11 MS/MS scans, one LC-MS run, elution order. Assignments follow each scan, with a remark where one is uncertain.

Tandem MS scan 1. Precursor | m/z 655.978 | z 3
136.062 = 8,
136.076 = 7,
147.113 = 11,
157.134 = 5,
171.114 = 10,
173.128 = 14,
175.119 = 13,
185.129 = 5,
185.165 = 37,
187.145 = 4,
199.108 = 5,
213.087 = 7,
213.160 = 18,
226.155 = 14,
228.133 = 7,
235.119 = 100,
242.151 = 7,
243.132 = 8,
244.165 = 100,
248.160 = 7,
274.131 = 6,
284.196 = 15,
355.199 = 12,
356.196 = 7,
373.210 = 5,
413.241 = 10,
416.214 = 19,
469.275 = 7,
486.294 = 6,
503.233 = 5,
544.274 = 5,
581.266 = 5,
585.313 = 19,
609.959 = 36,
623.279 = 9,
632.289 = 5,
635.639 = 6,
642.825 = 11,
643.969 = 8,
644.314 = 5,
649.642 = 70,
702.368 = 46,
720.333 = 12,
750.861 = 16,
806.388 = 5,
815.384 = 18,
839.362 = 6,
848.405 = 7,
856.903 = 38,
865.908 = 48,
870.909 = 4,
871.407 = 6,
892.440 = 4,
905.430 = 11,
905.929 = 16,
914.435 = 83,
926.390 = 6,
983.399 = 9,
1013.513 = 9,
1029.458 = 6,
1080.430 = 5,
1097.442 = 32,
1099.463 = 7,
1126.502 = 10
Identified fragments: 235.119 b2 | 914.435 y15²⁺ | 649.642 precursor-H2O³⁺ | 865.908 y14²⁺ | 702.368 y5 | 856.903 y14-H2O²⁺ | 609.959 y15³⁺ | 585.313 y9²⁺ | 815.384 y13²⁺ | 750.861 y12²⁺ | 905.929 y15-NH3²⁺ | 175.119 y1 | 642.825 y10²⁺ | 905.430 y15-H2O²⁺ | 171.114 int PT-CO | 1013.513 y8 | 623.279 b11-H2O²⁺ | 228.133 int NL | 136.076 imm(Y) | 839.362 b14²⁺ | 632.289 b11²⁺ | 199.108 int PT
ID: HPTESEDRPVDHYNLR isolated at M+1
How sure: 99%
Other candidates: nothing close
Chemical formula: C83H125N27O29 | Backbone bonds with an ion: 10 of 15 | Protein's organism: Giardia intestinalis | Order taken from the database: S5-E6, P9-D11, H12-N14

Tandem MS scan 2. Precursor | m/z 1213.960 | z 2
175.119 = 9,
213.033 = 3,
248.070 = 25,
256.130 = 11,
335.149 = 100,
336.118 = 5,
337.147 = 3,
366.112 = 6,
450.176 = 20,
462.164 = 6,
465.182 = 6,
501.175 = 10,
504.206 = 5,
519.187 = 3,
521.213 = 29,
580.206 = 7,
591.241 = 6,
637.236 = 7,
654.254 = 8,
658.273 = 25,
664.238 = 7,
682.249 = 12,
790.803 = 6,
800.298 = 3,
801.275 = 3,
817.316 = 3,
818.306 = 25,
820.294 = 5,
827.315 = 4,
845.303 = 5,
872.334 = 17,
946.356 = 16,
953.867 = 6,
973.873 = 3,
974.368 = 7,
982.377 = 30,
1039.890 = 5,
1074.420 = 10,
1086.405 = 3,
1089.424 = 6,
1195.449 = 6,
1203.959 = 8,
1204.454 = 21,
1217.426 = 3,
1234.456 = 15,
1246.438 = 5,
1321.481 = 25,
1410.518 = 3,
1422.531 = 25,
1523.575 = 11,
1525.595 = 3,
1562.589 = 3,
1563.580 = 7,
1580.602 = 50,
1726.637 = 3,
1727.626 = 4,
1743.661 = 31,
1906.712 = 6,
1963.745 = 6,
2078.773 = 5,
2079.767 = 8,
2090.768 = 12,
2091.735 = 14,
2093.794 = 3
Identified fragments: 335.149 y2 | 1580.602 y13 | 1743.661 y14 | 982.377 y16²⁺ | 521.213 y4 | 248.070 b2 | 1321.481 y10 | 658.273 y5 | 818.306 y6 | 1422.531 y11 | 1204.454 precursor-H2O²⁺+i | 450.176 y3 | 872.334 y14²⁺ | 946.356 y7 | 1234.456 y9 | 2090.768 b18 | 682.249 b6 | 1523.575 y12 | 1074.420 y8 | 501.175 b5-H2O | 175.119 y1 | 2079.767 y17+i | 654.254 a6 | 1203.959 precursor-H2O²⁺ | 1563.580 y13-NH3 | 664.238 b6-H2O | 1906.712 y15 | 462.164 b4 | 953.867 y15²⁺ | 1963.745 y16 | 790.803 y13²⁺ | 1089.424 y18²⁺ | 1039.890 y17²⁺ | 2078.773 y17 | 336.118 int DGY | 1727.626 y14-NH3+i | 519.187 b5 | 1726.637 y14-NH3 | 1562.589 y13-H2O | 801.275 y6-NH3 | 1217.426 y9-NH3 | 800.298 y6-H2O
ID: SC[Carbamidomethyl]VDGYYGTTSC[Carbamidomethyl]QQC[Carbamidomethyl]HADC[Carbamidomethyl]R isolated at M+2
How sure: 99%
Other candidates: nothing close
Chemical formula: C94H141N31O37S4 | Backbone bonds with an ion: 18 of 19 | Order taken from the database: S1-C2

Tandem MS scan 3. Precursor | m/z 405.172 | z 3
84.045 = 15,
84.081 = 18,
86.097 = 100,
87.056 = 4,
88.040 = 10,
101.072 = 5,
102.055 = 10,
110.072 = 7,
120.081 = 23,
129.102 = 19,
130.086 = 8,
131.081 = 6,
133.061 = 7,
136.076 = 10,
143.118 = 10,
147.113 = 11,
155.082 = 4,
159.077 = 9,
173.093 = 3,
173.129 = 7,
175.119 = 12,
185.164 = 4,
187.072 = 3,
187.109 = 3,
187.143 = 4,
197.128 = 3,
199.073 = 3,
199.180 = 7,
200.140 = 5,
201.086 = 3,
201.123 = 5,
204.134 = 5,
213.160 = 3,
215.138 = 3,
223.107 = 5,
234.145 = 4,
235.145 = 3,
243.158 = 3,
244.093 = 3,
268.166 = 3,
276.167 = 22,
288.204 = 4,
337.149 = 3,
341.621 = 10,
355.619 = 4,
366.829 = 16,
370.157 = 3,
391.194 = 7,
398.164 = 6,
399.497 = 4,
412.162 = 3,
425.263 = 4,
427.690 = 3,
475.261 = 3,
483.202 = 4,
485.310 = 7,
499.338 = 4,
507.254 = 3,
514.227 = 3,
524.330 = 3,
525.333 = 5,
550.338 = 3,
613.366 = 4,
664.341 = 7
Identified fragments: -
ID: no reliable match

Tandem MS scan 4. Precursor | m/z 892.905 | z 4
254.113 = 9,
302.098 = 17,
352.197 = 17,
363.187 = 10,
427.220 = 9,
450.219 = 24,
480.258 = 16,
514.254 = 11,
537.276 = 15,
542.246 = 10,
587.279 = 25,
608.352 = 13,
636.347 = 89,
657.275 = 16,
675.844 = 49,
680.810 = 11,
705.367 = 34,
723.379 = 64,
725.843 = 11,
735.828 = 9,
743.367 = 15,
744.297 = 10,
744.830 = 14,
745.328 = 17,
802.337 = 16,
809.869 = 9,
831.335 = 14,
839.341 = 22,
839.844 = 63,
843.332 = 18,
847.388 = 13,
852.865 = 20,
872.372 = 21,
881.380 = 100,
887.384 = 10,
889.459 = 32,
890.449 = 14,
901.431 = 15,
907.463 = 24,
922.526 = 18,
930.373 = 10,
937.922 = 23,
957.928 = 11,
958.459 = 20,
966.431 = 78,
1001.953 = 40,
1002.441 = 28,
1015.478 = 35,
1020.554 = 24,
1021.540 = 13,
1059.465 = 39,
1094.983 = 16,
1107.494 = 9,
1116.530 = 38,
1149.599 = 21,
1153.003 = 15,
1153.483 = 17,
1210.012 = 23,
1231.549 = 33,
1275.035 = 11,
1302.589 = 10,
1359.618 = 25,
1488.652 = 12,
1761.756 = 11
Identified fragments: 881.380 y19²⁺ | 636.347 b6 | 966.431 y21²⁺ | 723.379 b7 | 1001.953 y22²⁺ | 1059.465 y23²⁺ | 1116.530 y12 | 1015.478 y11 | 705.367 b7-H2O | 1231.549 y13 | 889.459 b9-H2O | 587.279 y5 | 1359.618 y15 | 907.463 b9 | 450.219 y4 | 1020.554 b10 | 937.922 y20²⁺ | 1210.012 y26²⁺ | 1149.599 b11 | 872.372 y19-H2O²⁺ | 852.865 y18²⁺ | 958.459 y10 | 352.197 b3 | 302.098 int DDA | 745.328 y16²⁺+i | 480.258 b4 | 657.275 int PSLEDD | 1094.983 y24²⁺ | 802.337 y17²⁺ | 743.367 y7 | 901.431 y9 | 537.276 b5 | 744.830 y16²⁺ | 847.388 b17²⁺ | 608.352 a6 | 1488.652 y16 | 725.843 b14²⁺ | 957.928 y21-NH3²⁺ | 1761.756 y19 | 363.187 y3 | 542.246 int PSLED | 1302.589 y14 | 427.220 int PSLE | 809.869 b16-H2O²⁺ | 735.828 y16-H2O²⁺
ID: THLQGVSPSLEDDADAGLGTDEGADTGGGTGVHSSEK isolated at M+1
How sure: 99%
Other candidates: nothing close
Chemical formula: C144H227N43O63 | Backbone bonds with an ion: 28 of 36 | Order taken from the database: T1-L3, P8-S9, G29-T30, G31-V32, S35-K37

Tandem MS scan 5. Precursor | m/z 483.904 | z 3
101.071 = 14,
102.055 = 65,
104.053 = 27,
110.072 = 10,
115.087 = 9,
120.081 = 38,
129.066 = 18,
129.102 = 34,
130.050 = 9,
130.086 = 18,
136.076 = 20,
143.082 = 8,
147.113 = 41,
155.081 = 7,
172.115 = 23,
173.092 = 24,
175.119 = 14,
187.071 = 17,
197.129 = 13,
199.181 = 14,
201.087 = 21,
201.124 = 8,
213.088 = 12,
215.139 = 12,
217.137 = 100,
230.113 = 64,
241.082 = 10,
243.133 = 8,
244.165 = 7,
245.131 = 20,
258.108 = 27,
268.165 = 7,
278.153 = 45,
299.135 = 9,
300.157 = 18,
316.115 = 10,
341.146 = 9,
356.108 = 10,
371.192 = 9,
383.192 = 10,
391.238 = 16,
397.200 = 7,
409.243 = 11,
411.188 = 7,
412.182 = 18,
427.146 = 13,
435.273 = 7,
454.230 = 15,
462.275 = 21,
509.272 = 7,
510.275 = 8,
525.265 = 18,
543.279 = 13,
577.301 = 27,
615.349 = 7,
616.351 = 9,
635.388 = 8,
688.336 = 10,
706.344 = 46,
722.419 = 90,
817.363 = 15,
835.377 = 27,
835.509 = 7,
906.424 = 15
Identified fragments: 102.055 imm(E) | 230.113 a3 | 706.344 y6 | 278.153 y2 | 147.113 y1 | 129.102 y1-H2O | 104.053 imm(M) | 258.108 b3 | 577.301 y5 | 462.275 y4 | 300.157 int GEL | 130.086 y1-NH3 | 129.066 b2 | 525.265 b6-H2O | 391.238 y3 | 454.230 b5-H2O | 906.424 y8 | 101.071 a2 | 543.279 b6 | 316.115 int EDA | 688.336 y6-H2O | 371.192 b4
ID: AGELTAAEEDALMK isolated at M+1
How sure: 99%
Other candidates: nothing close
Chemical formula: C60H101N15O24S | Backbone bonds with an ion: 10 of 13 | Protein's organism: Giardia intestinalis | Order taken from the database: A1-G2, T5-A6, A7-E8

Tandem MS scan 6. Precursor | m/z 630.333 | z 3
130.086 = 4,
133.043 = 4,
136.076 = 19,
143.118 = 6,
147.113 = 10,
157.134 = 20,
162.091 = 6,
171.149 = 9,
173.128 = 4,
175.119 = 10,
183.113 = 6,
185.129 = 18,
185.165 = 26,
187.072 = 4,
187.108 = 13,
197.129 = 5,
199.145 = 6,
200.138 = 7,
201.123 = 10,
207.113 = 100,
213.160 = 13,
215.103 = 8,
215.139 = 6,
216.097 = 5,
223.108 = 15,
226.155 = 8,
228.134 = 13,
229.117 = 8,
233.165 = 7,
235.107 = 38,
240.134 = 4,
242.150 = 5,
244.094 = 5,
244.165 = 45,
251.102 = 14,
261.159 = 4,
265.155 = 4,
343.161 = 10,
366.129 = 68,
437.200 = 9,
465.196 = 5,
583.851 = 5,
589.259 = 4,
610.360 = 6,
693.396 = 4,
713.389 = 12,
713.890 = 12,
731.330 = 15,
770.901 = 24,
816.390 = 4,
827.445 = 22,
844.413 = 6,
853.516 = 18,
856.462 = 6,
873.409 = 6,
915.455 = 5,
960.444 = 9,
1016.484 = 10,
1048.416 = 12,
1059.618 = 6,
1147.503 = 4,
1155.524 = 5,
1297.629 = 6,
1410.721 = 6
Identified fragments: 207.113 a2 | 244.165 y2 | 235.107 b2 | 770.901 y15²⁺ | 827.445 y16²⁺ | 853.516 y8 | 713.890 y14²⁺+i | 713.389 y14²⁺ | 147.113 y1 | 226.155 y2-H2O | 610.360 int PTIANI | 583.851 y11²⁺ | 130.086 y1-NH3 | 589.259 b6-H2O
ID: SFLDSGDGQKPTIANIPK isolated at M+1
How sure: 90%
Other candidates: nothing close
Chemical formula: C83H134N22O28 | Backbone bonds with an ion: 7 of 17 | Protein's organism: Giardia intestinalis | Order taken from the database: S1-F2, S5-D7, G8-K10, P11-I16

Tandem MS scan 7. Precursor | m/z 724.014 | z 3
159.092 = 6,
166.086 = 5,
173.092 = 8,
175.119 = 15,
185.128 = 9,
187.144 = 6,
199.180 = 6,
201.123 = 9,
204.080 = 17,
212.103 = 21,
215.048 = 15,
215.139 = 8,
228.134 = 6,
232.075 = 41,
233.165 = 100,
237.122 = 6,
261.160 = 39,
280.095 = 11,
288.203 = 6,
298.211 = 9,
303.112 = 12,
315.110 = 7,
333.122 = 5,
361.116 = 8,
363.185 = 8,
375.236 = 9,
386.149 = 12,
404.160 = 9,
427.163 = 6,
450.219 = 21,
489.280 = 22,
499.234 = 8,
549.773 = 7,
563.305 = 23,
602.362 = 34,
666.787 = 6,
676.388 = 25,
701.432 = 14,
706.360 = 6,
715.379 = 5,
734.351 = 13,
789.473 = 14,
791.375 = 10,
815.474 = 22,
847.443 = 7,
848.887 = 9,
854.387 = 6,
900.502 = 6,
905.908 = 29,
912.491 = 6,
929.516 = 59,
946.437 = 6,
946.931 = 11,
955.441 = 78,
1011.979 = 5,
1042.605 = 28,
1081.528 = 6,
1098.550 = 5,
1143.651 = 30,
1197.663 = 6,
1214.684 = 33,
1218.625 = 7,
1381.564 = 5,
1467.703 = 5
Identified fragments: 233.165 a2 | 955.441 y18²⁺ | 261.160 b2 | 905.908 y17²⁺ | 676.388 y6 | 563.305 y5 | 212.103 int NP | 450.219 y4 | 789.473 y7 | 734.351 y14²⁺ | 946.931 y18-NH3²⁺ | 791.375 y15²⁺ | 201.123 int LS | 848.887 y16²⁺ | 363.185 y3 | 173.092 y3-H2O²⁺ | 946.437 y18-H2O²⁺ | 900.502 y8-NH3 | 1011.979 y19²⁺ | 1467.703 y14 | 1381.564 b13
ID: FIVNDNPGGDDSQIILSSEK and a sodium ion in place of a proton (+21.982 Da), position not fixed by the fragments
How sure: 90%
Other candidates: nothing close
Protein's organism: Giardia intestinalis

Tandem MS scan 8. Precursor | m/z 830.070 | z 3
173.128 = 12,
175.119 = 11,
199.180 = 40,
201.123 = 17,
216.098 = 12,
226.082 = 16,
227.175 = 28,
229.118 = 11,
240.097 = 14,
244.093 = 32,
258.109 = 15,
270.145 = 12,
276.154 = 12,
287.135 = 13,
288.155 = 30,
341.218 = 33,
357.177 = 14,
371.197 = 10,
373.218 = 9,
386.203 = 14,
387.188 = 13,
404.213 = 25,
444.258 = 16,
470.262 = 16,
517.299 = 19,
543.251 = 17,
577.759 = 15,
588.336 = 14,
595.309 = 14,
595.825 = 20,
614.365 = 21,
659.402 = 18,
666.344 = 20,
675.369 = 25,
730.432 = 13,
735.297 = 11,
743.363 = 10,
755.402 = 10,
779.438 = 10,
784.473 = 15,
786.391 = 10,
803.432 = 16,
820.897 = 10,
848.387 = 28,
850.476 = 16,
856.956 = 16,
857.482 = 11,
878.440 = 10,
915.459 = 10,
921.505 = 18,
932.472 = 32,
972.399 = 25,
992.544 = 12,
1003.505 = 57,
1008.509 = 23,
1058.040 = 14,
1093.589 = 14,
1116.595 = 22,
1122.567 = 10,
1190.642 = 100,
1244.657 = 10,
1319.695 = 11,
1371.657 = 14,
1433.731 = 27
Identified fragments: 1003.505 y9 | 932.472 y8 | 972.399 b9 | 675.369 y6 | 404.213 y3 | 1116.595 y10 | 517.299 y4 | 803.432 y7 | 386.203 y3-H2O | 588.336 y5 | 287.135 int SAQ | 387.188 y3-NH3 | 276.154 y2 | 1244.657 y11 | 915.459 y8-NH3 | 786.391 y7-NH3
ID: NGQQNSIDDLSAQLAEQSAIQEK isolated at M+1
How sure: 99%
Other candidates: nothing close
Chemical formula: C101H167N31O42 | Backbone bonds with an ion: 11 of 22 | Protein's organism: Giardia intestinalis | Order taken from the database: N1-D9, L10-A12, E22-K23

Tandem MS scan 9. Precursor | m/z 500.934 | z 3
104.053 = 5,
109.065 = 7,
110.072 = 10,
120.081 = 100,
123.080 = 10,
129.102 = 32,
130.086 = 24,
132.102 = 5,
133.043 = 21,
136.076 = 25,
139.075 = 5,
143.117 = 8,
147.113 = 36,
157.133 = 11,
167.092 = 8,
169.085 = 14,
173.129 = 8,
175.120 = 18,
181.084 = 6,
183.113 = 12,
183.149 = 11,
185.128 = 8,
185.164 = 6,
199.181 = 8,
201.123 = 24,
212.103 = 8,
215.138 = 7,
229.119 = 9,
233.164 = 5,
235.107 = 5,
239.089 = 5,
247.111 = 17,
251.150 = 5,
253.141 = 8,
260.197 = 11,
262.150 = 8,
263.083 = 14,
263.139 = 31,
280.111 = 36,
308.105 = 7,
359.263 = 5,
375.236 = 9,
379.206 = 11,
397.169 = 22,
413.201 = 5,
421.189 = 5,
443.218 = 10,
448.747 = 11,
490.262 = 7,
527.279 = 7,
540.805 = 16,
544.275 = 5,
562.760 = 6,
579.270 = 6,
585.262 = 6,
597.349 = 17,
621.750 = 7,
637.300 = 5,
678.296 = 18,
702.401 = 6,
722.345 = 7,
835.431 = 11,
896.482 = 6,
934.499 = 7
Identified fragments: 120.081 imm(F) | 280.111 a2 | 147.113 y1 | 129.102 y1-H2O | 130.086 y1-NH3 | 133.043 a1 | 597.349 y10²⁺ | 540.805 y9²⁺ | 260.197 y2 | 379.206 int AIH[Carbamidomethyl] | 448.747 y7²⁺ | 110.072 imm(H) | 308.105 b2 | 702.401 y6 | 562.760 b9-H2O²⁺ | 896.482 y7 | 421.189 b3 | 359.263 y3
ID: C[Carbamidomethyl]FLAIH[Carbamidomethyl]DLDVLK
How sure: 70%
Other candidates: nothing close

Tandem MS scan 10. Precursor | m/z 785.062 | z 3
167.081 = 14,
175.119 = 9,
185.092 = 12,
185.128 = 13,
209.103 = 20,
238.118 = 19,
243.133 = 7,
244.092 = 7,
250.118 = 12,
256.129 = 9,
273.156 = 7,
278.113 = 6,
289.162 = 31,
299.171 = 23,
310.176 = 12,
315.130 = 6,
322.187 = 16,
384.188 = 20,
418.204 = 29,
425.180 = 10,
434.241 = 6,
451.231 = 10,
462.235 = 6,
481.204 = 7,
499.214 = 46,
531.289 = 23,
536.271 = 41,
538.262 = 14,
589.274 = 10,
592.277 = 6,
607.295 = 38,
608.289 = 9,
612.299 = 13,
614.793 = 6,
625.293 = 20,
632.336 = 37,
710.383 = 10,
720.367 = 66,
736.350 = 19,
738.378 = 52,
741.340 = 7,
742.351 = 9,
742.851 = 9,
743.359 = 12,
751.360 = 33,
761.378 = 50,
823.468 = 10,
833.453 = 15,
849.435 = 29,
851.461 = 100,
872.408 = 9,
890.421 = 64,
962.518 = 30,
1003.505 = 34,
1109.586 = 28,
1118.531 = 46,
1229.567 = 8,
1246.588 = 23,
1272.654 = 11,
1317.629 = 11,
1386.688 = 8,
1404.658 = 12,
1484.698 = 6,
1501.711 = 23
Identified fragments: 851.461 b8 | 720.367 b7-H2O | 890.421 y7 | 738.378 b7 | 761.378 y6 | 1118.531 y9 | 499.214 int PSAQD | 632.336 y5 | 1003.505 y8 | 751.360 y13²⁺ | 289.162 y2 | 418.204 y3 | 1501.711 y13 | 531.289 y4 | 1246.588 y10 | 625.293 b6 | 384.188 int PSAQ | 209.103 b2 | 238.118 int PSA-H2O | 322.187 b3 | 833.453 b8-H2O | 538.262 b5 | 167.081 int PS-H2O | 612.299 int PSAQDL | 185.092 int PS | 1404.658 y12 | 743.359 y13-NH3²⁺+i | 1317.629 y11 | 710.383 a7 | 451.231 b4 | 823.468 a8 | 742.851 y13-NH3²⁺ | 742.351 y13-H2O²⁺ | 256.129 int PSA | 872.408 y7-H2O | 175.119 y1 | 1229.567 y10-NH3 | 243.133 int IE | 244.092 int QD | 614.793 y10-H2O²⁺ | 315.130 int AQD | 1484.698 y13-NH3
ID: AHIESSILPSAQDLEETLENR isolated at M+1
How sure: 99%
Other candidates: nothing close
Chemical formula: C99H162N28O38 | Backbone bonds with an ion: 19 of 20 | Protein's organism: Giardia intestinalis | Order taken from the database: A1-H2

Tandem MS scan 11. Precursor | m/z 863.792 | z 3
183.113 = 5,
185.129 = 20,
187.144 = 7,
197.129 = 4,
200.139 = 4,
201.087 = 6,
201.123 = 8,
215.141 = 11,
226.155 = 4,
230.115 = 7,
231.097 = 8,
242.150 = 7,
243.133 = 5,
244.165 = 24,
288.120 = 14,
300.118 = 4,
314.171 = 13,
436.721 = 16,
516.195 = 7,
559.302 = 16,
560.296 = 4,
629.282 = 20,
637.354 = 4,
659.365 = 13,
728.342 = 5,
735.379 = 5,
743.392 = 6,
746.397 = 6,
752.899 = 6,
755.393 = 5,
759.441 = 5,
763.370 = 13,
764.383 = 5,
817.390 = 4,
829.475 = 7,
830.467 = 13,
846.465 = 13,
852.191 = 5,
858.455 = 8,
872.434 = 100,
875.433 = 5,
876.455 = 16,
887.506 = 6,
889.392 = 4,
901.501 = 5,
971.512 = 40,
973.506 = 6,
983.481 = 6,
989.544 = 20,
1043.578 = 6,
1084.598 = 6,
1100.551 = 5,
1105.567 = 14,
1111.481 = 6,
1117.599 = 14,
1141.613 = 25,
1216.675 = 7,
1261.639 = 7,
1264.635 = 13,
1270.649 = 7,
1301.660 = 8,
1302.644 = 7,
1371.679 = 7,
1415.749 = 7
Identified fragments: 872.434 y8 | 971.512 y9 | 1141.613 y11 | 244.165 y2 | 989.544 b9 | 876.455 b8 | 436.721 y8²⁺ | 559.302 b10²⁺ | 288.120 int TEG | 1117.599 b10 | 763.370 b7 | 659.365 b12²⁺ | 215.141 int EL-CO | 231.097 b2 | 201.123 int VT | 242.150 int LQ | 516.195 int PSDSE | 1270.649 y12 | 1216.675 b11 | 1371.679 y13 | 743.392 b14-H2O²⁺ | 1084.598 y10 | 735.379 a7 | 243.133 int EL | 183.113 int VT-H2O | 197.129 int VP | 226.155 y2-H2O | 300.118 int PSD
ID: ETPAHNLLLQVTEGIVPSDSELPK isolated at M+2
How sure: 99%
Other candidates: nothing close
Chemical formula: C114H187N29O39 | Backbone bonds with an ion: 12 of 23 | Protein's organism: Giardia intestinalis | Order taken from the database: E1-T2, P3-L7, P17-L22, P23-K24

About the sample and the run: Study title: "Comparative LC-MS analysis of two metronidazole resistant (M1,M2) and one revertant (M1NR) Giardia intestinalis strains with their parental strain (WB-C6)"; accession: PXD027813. Sample species: Giardia lamblia ATCC 50803. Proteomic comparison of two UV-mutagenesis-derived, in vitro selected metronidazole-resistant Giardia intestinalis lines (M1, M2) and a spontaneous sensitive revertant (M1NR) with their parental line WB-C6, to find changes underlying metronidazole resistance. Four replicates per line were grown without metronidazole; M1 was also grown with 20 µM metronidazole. Sample conditions: material: trophozoite cells; medium: TYI-S-33; strain: WB-C6; genotype: parental, metronidazole sensitive. The digestion used trypsin. Precursors were fragmented using HCD; instrument: Q Exactive Plus.